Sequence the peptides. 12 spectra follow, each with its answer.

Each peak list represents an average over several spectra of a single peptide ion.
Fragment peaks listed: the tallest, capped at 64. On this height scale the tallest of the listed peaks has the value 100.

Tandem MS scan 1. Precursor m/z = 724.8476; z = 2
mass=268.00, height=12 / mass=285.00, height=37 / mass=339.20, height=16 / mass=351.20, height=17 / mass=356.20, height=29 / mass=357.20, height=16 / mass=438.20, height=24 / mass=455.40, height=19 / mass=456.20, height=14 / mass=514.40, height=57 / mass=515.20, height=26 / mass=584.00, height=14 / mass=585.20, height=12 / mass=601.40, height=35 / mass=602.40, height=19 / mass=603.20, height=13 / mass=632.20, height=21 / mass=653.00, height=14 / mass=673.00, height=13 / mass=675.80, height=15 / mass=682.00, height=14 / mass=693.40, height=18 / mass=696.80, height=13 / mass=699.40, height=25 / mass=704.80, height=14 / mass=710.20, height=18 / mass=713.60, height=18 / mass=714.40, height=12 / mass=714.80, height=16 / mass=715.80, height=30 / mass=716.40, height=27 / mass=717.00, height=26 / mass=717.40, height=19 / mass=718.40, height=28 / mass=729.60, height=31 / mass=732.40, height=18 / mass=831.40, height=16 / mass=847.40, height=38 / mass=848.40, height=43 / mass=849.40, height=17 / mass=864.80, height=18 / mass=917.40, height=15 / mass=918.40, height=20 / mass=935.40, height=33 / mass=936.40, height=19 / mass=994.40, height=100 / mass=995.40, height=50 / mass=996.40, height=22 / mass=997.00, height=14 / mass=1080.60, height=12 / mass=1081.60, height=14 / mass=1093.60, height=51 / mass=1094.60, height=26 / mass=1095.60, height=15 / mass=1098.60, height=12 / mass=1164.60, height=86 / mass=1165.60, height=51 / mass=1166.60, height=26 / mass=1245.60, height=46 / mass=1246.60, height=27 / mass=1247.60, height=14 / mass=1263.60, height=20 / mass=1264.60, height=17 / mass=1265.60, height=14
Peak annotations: [(351.20, "y3 +FGK"), (514.40, "y4 +Y"), (601.40, "y5 +S"), (732.40, "y6 +M"), (847.40, "y7 +D"), (994.40, "y8 +F"), (1093.60, "y9 +V"), (1164.60, "y10 +A"), (1263.60, "y11 +V"), (285.00, "b3 +NAV"), (356.20, "b4 +A"), (455.40, "b5 +V"), (848.40, "b8 +FDM"), (935.40, "b9 +S"), (1098.60, "b10 +Y"), (1245.60, "b11 +F"), (268.00, "b3-NH3"), (339.20, "b4-NH3"), (438.20, "b5-NH3"), (699.40, "b7-H2O"), (831.40, "b8-NH3"), (917.40, "b9-H2O"), (918.40, "b9-NH3"), (1080.60, "b10-H2O"), (715.80, "parent-H2O++"), (849.40, "b8 M+1"), (936.40, "b9 M+1"), (995.40, "y8 M+1"), (1094.60, "y9 M+1"), (1165.60, "y10 M+1"), (1246.60, "b11 M+1"), (1264.60, "y11 M+1")]
Peptide candidates:
  NAVAVFDMSYFGK | 0.99

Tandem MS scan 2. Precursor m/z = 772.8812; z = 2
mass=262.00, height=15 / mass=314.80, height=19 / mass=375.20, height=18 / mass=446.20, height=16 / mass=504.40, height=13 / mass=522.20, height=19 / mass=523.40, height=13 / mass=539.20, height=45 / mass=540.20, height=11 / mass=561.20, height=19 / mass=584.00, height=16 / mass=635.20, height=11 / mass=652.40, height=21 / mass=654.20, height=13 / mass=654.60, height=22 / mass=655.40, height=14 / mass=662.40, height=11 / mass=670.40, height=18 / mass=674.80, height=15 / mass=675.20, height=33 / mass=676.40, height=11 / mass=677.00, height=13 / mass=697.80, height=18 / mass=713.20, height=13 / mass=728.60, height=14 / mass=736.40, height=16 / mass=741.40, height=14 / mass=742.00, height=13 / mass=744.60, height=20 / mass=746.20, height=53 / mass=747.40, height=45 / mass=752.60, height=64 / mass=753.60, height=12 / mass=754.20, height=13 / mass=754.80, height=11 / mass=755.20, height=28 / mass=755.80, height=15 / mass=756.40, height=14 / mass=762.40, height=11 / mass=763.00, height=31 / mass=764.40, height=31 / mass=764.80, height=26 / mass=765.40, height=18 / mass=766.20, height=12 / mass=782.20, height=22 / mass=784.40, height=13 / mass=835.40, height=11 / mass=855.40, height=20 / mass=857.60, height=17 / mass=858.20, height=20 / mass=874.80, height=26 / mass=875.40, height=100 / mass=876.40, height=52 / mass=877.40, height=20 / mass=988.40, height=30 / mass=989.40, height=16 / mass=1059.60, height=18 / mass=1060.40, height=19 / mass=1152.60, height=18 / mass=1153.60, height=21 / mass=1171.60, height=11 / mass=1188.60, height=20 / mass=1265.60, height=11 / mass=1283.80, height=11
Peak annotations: [(262.00, "y2 +SR"), (375.20, "y3 +L"), (446.20, "y4 +A"), (561.20, "y5 +D"), (675.20, "y6 +N"), (746.20, "y7 +A"), (875.40, "y8 +E"), (988.40, "y9 +I"), (1059.60, "y10 +A"), (1188.60, "y11 +E"), (670.40, "b6"), (539.20, "b5-H2O"), (782.20, "b7-NH3"), (1265.60, "b12-H2O"), (876.40, "y8 M+1"), (989.40, "y9 M+1")]
Peptide candidates:
  ELNEAIEANDALSR | 0.99

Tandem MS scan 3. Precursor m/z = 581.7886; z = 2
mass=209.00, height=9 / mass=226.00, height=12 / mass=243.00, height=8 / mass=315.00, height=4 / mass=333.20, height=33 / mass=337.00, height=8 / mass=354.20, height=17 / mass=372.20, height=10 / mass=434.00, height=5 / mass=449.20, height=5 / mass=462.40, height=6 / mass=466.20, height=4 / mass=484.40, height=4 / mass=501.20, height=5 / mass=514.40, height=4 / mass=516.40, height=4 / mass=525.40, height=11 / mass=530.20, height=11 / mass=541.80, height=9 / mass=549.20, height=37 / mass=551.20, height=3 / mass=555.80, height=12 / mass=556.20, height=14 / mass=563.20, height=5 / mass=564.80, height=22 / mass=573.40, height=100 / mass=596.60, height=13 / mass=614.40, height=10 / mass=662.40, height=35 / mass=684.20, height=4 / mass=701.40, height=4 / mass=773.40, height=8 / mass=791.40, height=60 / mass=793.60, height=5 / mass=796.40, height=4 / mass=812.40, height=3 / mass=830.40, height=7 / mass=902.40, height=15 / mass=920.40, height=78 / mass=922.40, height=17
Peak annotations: [(333.20, "y3 +GTR"), (462.40, "y4 +E"), (549.20, "y5 +S"), (662.40, "y6 +L"), (791.40, "y7 +E"), (920.40, "y8 +E"), (372.20, "b3 +NKE"), (501.20, "b4 +E"), (614.40, "b5 +L"), (701.40, "b6 +S"), (830.40, "b7 +E"), (773.40, "y7-H2O"), (902.40, "y8-H2O"), (226.00, "b2-NH3"), (354.20, "b3-H2O"), (812.40, "b7-H2O")]
Peptide candidates:
  NKEELSEGTR | 0.99

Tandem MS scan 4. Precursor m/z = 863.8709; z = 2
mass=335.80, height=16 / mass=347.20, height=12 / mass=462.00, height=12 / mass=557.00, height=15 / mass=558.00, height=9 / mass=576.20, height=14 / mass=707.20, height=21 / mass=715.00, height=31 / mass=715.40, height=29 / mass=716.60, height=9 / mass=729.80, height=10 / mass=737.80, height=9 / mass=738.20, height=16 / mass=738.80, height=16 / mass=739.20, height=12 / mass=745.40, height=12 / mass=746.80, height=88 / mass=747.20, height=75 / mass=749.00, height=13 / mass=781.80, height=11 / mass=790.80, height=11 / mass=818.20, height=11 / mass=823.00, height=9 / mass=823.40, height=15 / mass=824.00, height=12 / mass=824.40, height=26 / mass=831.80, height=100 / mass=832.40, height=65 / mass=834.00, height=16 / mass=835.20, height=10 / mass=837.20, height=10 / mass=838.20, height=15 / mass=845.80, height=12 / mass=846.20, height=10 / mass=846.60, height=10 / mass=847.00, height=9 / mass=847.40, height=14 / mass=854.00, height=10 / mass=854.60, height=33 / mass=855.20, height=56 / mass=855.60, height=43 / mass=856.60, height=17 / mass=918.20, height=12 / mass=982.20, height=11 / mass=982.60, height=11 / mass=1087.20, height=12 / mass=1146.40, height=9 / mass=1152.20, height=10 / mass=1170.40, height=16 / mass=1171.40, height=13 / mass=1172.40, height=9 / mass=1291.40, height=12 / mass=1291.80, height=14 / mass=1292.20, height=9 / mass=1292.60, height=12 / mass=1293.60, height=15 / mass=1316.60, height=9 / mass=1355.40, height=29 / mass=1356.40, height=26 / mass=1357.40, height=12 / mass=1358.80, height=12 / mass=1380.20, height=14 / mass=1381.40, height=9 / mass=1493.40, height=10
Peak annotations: [(347.20, "y3 +LSK"), (462.00, "y4 +D"), (576.20, "y5 +N"), (707.20, "y6 +M"), (982.20, "y8 +M[Oxidation]Q"), (1170.40, "y10 +GM"), (1355.40, "y12 +GQ"), (746.80, "y13++ +H"), (557.00, "b5"), (1380.20, "b12"), (1493.40, "b13 +L"), (818.20, "y7-NH3"), (855.20, "parent-H2O++"), (855.60, "parent-NH3++"), (1171.40, "y10 M+1"), (1356.40, "y12 M+1")]
Peptide candidates:
  FSHGQGMM[Oxidation]QMNDLSK | 0.95

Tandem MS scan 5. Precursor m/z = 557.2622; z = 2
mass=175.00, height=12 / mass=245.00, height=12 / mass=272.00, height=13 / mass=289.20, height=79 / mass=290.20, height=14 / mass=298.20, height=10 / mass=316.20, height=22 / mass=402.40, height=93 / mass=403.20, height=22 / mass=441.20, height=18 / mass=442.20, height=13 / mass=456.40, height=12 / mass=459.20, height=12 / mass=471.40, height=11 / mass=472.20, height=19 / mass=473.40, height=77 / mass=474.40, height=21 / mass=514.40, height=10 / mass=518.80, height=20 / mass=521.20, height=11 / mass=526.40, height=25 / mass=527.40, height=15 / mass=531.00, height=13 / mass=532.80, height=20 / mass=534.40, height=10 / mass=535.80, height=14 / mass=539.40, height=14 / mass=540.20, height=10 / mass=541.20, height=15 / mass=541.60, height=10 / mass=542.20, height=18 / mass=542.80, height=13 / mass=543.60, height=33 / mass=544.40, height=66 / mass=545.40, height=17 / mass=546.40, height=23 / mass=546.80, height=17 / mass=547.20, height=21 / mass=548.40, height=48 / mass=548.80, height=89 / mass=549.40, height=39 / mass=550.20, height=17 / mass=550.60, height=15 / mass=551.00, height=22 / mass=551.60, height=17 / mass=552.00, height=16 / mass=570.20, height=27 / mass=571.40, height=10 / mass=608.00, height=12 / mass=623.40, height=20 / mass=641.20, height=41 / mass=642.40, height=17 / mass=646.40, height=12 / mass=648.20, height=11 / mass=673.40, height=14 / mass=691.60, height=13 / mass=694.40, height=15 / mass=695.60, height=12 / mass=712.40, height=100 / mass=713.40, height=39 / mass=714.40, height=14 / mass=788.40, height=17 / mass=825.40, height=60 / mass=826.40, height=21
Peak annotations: [(175.00, "y1 +R"), (289.20, "y2 +N"), (402.40, "y3 +L"), (473.40, "y4 +A"), (544.40, "y5 +A"), (673.40, "y6 +E"), (788.40, "y7 +D"), (441.20, "b4"), (570.20, "b5 +E"), (641.20, "b6 +A"), (712.40, "b7 +A"), (825.40, "b8 +L"), (694.40, "b7-H2O"), (298.20, "a3"), (548.40, "parent-H2O++"), (403.20, "y3 M+1"), (474.40, "y4 M+1"), (545.40, "y5 M+1"), (713.40, "b7 M+1"), (826.40, "b8 M+1")]
Peptide candidates:
  Q[Gln->pyro-Glu]DVDEAALNR | 0.99

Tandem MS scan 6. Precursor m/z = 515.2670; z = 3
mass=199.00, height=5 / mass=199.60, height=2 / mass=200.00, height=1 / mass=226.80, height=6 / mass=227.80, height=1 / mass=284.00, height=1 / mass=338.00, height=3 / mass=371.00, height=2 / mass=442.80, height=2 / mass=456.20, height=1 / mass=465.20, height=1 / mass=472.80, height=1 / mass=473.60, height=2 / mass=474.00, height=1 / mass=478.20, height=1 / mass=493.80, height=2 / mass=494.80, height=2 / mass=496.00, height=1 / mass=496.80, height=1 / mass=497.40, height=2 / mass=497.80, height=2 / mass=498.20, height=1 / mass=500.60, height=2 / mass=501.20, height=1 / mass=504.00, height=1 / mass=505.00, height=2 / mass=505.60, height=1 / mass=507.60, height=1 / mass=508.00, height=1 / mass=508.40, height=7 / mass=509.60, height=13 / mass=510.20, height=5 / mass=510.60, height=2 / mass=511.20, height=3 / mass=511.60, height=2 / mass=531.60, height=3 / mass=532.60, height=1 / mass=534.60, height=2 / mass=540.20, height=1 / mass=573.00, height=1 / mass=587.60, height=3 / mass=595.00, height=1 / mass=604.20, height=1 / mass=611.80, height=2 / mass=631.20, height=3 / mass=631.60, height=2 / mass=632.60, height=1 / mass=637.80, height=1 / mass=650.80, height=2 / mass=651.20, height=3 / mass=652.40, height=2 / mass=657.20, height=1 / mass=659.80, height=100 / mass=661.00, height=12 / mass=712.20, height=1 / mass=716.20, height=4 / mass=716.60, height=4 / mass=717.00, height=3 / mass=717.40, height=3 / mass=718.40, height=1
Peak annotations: [(338.00, "y2 +YR"), (659.80, "y11++"), (199.00, "a2")]
Peptide candidates:
  LLGSLDIDHNQYR | 0.98

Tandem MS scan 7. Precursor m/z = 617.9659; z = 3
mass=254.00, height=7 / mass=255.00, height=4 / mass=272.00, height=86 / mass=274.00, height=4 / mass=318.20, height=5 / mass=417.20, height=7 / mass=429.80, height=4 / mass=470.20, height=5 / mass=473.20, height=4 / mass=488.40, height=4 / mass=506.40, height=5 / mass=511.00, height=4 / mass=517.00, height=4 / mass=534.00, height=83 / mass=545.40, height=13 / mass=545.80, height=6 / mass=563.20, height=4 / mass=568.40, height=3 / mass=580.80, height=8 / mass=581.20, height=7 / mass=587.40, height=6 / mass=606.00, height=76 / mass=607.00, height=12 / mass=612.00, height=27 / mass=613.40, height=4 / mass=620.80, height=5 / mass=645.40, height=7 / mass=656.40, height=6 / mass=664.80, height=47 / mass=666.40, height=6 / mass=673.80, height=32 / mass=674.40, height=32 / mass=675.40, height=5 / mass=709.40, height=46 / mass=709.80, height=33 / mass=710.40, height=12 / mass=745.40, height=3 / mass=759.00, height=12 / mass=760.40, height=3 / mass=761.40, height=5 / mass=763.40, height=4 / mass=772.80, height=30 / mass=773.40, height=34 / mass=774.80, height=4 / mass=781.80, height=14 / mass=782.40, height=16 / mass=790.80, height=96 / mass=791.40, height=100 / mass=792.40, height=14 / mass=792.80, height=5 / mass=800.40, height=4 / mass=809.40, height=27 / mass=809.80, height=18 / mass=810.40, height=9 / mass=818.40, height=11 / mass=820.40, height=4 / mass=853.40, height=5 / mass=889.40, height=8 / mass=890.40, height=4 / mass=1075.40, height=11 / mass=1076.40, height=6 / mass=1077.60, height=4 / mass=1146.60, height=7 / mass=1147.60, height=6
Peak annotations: [(272.00, "y2 +PR"), (429.80, "y7++"), (517.00, "y9++ +SS"), (545.40, "y10++ +G"), (580.80, "y11++ +A"), (645.40, "y12++ +E"), (673.80, "y13++ +G"), (709.40, "y14++ +A"), (759.00, "y15++ +V"), (809.40, "y16++ +T"), (563.20, "b6"), (763.40, "b8 +EA"), (820.40, "b9 +G"), (606.00, "b13++"), (790.80, "b16++ +VRD"), (318.20, "b3-H2O"), (417.20, "b4-H2O"), (745.40, "b8-H2O"), (889.40, "b10-H2O"), (781.80, "b16-H2O++"), (612.00, "parent-H2O+++"), (890.40, "b10-H2O M+1")]
Peptide candidates:
  FSTVAGEAGSSDTVRDPR | 0.99

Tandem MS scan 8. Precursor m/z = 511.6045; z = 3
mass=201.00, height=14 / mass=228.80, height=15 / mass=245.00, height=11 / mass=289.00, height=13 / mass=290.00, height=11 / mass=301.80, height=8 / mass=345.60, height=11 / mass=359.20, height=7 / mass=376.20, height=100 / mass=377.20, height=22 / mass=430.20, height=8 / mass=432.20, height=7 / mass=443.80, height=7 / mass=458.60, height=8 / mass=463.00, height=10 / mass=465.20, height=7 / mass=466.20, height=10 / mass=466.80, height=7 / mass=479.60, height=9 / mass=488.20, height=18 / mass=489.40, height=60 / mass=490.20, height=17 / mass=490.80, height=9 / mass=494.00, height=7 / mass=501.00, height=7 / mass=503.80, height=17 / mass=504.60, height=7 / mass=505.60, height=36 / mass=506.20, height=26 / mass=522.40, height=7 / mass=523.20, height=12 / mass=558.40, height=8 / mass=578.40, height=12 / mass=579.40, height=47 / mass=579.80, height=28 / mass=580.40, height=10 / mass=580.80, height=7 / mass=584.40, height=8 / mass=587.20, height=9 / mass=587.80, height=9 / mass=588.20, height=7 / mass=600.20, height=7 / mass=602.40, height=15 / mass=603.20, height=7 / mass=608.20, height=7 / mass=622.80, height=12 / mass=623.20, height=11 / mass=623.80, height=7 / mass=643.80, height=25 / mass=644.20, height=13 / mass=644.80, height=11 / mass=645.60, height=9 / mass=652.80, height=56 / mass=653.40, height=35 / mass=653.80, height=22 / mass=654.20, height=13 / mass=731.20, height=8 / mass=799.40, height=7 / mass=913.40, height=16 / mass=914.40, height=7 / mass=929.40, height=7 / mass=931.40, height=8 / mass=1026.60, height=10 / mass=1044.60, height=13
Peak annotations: [(289.00, "y2 +NR"), (376.20, "y3 +S"), (489.40, "y4 +L"), (345.60, "y6++ +SL"), (587.80, "y10++"), (652.80, "y11++ +M"), (731.20, "b6"), (1044.60, "b9 +LSL"), (523.20, "b9++"), (579.40, "b10++ +L"), (622.80, "b11++ +S"), (359.20, "y3-NH3"), (1026.60, "b9-H2O"), (466.20, "y8++ or b8++"), (584.40, "y5-H2O or b5-H2O"), (602.40, "y5 or b5"), (505.60, "parent-H2O+++"), (377.20, "y3 M+1"), (490.20, "y4 M+1")]
Peptide candidates:
  DIMLEELSLLSNR | 0.99

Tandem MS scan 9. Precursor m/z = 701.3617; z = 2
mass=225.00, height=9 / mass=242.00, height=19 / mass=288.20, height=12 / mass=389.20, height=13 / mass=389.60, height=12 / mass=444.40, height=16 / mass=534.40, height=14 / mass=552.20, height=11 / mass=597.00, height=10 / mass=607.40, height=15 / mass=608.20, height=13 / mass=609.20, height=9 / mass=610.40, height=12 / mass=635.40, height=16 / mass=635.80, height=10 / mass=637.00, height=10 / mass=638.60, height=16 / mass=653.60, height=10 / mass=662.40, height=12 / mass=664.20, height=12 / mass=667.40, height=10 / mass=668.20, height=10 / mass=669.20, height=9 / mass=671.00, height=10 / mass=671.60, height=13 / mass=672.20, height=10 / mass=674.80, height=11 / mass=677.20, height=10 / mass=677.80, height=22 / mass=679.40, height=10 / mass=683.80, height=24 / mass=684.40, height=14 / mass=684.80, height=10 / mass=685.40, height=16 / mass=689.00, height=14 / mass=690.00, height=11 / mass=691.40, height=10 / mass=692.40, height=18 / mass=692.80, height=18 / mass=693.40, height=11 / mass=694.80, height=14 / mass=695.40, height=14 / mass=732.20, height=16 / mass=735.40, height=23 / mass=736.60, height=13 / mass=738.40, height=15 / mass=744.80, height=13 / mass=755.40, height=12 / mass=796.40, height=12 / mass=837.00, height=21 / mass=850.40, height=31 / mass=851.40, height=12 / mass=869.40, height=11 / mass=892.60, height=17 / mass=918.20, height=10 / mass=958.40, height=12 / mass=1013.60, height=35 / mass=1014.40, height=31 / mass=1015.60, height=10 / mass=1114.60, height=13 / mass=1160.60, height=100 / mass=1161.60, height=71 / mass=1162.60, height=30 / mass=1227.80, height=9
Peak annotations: [(288.20, "y2 +IR"), (444.40, "y4 +GV"), (607.40, "y5 +Y"), (735.40, "y6 +Q"), (850.40, "y7 +D"), (1013.60, "y8 +Y"), (1160.60, "y9 +F"), (242.00, "b2 +IQ"), (389.20, "b3 +F"), (552.20, "b4 +Y"), (667.40, "b5 +D"), (958.40, "b7 +QY"), (1114.60, "b9 +GV"), (1227.80, "b10 +I"), (225.00, "b2-NH3"), (534.40, "b4-H2O"), (692.40, "parent-H2O++"), (736.60, "y6 M+1"), (851.40, "y7 M+1"), (1161.60, "y9 M+1")]
Peptide candidates:
  IQFYDQYGVIR | 0.99

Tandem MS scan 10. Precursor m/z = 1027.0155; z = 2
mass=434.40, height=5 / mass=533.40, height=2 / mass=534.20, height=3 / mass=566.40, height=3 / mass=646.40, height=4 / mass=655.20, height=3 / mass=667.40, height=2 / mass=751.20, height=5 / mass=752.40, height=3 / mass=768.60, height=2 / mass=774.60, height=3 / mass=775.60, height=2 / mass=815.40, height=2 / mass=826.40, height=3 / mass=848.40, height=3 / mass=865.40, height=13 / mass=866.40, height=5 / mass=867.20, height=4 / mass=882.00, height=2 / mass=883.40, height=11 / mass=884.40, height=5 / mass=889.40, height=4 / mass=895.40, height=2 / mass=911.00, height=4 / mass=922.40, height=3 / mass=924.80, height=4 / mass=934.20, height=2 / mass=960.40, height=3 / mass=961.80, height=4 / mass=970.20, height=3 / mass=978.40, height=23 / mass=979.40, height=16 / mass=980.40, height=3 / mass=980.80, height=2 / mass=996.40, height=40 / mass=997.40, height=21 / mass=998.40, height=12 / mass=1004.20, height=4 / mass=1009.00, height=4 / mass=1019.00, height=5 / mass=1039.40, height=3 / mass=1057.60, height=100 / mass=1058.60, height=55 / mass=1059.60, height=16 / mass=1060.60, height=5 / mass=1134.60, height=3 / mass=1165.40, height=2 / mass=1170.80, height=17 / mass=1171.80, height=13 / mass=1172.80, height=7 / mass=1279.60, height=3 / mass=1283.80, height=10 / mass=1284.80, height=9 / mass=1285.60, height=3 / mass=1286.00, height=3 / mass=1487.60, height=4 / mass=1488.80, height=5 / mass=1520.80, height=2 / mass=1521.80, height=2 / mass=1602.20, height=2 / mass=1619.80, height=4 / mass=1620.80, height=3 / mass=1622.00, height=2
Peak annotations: [(434.40, "y4"), (533.40, "y5 +V"), (646.40, "y6 +I"), (774.60, "y7 +Q"), (889.40, "y8 +D"), (1057.60, "y10 +PA"), (1170.80, "y11 +L"), (1283.80, "y12 +L"), (566.40, "b5"), (883.40, "b8 +GFL"), (996.40, "b9 +L"), (1279.60, "b12 +PAD"), (1520.80, "b14 +QI"), (1619.80, "b15 +V"), (865.40, "b8-H2O"), (978.40, "b9-H2O"), (866.40, "b8-H2O M+1"), (884.40, "b8 M+1"), (979.40, "b9-H2O M+1"), (997.40, "b9 M+1"), (1058.60, "y10 M+1"), (1171.80, "y11 M+1"), (1284.80, "y12 M+1"), (1521.80, "b14 M+1"), (1620.80, "b15 M+1")]
Peptide candidates:
  DTGEYGFLLPADQIVSTAR | 0.99

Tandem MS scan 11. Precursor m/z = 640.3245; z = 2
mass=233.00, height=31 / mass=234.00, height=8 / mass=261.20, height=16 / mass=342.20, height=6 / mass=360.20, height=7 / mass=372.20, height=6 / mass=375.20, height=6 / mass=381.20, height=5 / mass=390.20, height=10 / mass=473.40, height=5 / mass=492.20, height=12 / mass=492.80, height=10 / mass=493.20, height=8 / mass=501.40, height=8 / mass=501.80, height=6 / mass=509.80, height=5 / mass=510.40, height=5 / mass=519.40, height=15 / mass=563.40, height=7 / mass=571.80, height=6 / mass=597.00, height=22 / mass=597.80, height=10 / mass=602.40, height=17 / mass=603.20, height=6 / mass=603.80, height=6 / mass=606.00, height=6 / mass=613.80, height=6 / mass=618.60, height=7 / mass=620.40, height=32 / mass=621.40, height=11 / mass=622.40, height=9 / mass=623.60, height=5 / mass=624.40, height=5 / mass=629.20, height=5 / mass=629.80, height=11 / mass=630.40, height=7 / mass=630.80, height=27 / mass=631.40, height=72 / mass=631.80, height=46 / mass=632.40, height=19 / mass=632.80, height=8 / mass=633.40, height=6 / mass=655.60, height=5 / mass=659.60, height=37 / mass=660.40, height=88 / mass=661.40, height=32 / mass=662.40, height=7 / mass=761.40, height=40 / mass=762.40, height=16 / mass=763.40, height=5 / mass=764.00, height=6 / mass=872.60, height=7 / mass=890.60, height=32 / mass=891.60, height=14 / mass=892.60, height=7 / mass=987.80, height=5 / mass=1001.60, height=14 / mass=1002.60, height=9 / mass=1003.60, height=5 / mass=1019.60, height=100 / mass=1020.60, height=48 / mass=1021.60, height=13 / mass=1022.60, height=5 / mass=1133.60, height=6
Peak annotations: [(375.20, "y3 +VEK"), (563.40, "y5 +ST"), (660.40, "y6 +P"), (761.40, "y7 +T"), (890.60, "y8 +E"), (1019.60, "y9 +E"), (510.40, "y9++"), (261.20, "b2 +FI"), (390.20, "b3 +E"), (519.40, "b4 +E"), (620.40, "b5 +T"), (1133.60, "b10"), (872.60, "y8-H2O"), (1001.60, "y9-H2O"), (372.20, "b3-H2O"), (501.40, "b4-H2O"), (602.40, "b5-H2O"), (631.40, "parent-H2O++"), (621.40, "b5 M+1"), (661.40, "y6 M+1"), (762.40, "y7 M+1"), (891.60, "y8 M+1"), (1002.60, "y9-H2O M+1"), (1020.60, "y9 M+1")]
Peptide candidates:
  FIEETPSTVEK | 0.99

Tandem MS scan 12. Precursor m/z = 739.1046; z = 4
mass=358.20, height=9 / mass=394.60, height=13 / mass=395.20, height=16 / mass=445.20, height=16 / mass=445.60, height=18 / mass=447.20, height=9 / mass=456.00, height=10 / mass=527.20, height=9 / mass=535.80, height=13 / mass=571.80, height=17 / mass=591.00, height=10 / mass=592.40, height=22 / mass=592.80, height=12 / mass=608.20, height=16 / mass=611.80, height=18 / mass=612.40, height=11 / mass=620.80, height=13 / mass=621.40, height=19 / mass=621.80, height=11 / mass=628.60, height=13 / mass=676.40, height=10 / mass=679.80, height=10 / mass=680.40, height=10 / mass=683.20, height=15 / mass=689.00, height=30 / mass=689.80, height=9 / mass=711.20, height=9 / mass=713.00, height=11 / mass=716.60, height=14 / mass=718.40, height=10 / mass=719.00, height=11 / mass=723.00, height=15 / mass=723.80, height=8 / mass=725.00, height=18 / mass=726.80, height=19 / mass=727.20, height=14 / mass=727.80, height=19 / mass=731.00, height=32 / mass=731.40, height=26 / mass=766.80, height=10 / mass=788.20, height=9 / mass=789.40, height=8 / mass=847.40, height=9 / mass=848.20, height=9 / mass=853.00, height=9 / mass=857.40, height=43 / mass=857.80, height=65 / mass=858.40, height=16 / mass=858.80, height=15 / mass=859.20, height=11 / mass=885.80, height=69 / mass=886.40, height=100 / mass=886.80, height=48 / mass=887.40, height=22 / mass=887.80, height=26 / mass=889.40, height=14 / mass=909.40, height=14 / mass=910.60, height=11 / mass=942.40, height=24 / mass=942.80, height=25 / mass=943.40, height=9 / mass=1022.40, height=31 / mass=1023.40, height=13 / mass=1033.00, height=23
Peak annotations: [(788.20, "y7"), (889.40, "y8 +T"), (857.80, "y16++"), (885.80, "y17++ +G"), (942.40, "y18++ +I"), (1022.40, "y19++ +C[Carbamidomethyl]"), (358.20, "b4"), (456.00, "b10++"), (535.80, "b11++ +C[Carbamidomethyl]"), (726.80, "b15++"), (1033.00, "b21++"), (723.00, "y13++ or b22+++")]
Peptide candidates:
  ATGKPVAATLC[Carbamidomethyl]IGPDGDM[Oxidation]HGVTPGEC[Carbamidomethyl]AVR | 0.90

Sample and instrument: The sample was prepared from Danio rerio. Fragmentation was done with CID. Fragment masses are of low resolution, good to about 0.5 m/z.